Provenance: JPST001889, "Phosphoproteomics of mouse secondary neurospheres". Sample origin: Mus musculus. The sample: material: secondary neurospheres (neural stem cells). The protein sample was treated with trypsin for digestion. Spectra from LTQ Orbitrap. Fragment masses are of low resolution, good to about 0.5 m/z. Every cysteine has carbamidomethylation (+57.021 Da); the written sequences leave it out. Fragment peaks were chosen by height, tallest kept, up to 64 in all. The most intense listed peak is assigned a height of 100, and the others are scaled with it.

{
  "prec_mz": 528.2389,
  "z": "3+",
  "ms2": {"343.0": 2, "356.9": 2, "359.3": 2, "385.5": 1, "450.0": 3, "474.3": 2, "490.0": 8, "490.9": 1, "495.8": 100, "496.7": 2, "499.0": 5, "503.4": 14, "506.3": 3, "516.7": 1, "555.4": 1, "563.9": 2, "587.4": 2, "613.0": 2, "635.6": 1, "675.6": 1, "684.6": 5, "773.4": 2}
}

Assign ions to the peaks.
{"773.4": "y7", "499.0": "b8(2+)", "613.0": "b10(2+)", "356.9": "b6-H3PO4(2+)", "450.0": "b8-H3PO4(2+)", "490.0": "b8-H2O(2+)", "495.8": "parent-H3PO4(3+)"}

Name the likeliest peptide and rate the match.
YRADS[Phospho]HGELDLAR (99%)